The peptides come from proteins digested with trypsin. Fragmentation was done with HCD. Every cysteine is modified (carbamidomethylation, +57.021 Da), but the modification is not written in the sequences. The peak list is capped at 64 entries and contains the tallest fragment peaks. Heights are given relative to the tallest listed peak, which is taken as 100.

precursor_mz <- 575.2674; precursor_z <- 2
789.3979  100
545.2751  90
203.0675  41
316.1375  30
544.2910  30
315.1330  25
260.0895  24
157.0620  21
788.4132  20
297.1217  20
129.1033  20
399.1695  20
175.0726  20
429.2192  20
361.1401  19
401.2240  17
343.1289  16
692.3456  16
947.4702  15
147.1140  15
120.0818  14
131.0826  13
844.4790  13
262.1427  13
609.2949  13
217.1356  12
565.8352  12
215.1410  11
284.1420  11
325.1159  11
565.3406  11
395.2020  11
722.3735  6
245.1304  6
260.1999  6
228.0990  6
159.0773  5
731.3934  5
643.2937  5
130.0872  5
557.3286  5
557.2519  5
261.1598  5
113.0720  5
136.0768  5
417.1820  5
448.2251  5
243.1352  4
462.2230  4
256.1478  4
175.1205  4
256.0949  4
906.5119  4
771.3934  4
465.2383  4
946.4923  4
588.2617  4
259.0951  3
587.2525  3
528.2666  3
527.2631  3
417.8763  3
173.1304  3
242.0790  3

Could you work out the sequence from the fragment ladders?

For precursor m/z 575.2674 and charge 2+: neutral mass 1148.520 Da.

y series, read from the C-terminus, beginning at water plus a proton (19.018):
y1 147.1140: +128.0962 = K
y2 262.1427: +115.0287 = tentatively D
y3 448.2251: +186.0824 = W
y4 545.2751: +97.0500 = P
y5 692.3456: +147.0705 = F
y6 789.3979: +97.0523 = P
y8 947.4702: +158.0723 = a gap consistent with A + S, or G + T
Step from the last y ion to MH+: 202.06 = a gap consistent with D + S

From a start of one proton (1.007), the b ions read from the N-terminal end:
b2 203.0675: +202.0602 = a gap consistent with A + M, or D + S
b3 260.0895: +57.0220 = G
b4 361.1401: +101.0506 = T

Partial sequence: [gap 202.0602]GTPFPW[gap 115.0287]K.

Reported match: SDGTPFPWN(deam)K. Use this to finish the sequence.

202.0602 = SD (calculated 202.059)
115.0287 = N(deam) (calculated 115.027)
Whole peptide: calculated 1148.514 Da, measured 1148.520.

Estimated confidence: near certain, 99%
Ions assigned: F immonium at 120.08, y1-H2O at 129.10, y1-NH3 at 130.09, internal GT-CO at 131.08, y1 at 147.11, internal GT at 159.08, a2 at 175.07, b2 at 203.07, internal PF-CO at 217.14, b3-H2O at 242.08, internal PF at 245.13, internal PW-CO at 256.15, b3 at 260.09, y2 at 262.14, internal PW at 284.14, b4-H2O at 343.13, b4 at 361.14, y6 2+ at 395.20, internal PWN(deam) at 399.17, y3 at 448.23, y8-H2O 2+ at 465.24, y4-H2O at 527.26, internal PFPW at 528.27, y4 at 545.28, b6-H2O at 587.25, internal PFPWN(deam) at 643.29, y5 at 692.35, y6 at 789.40, y8 at 947.47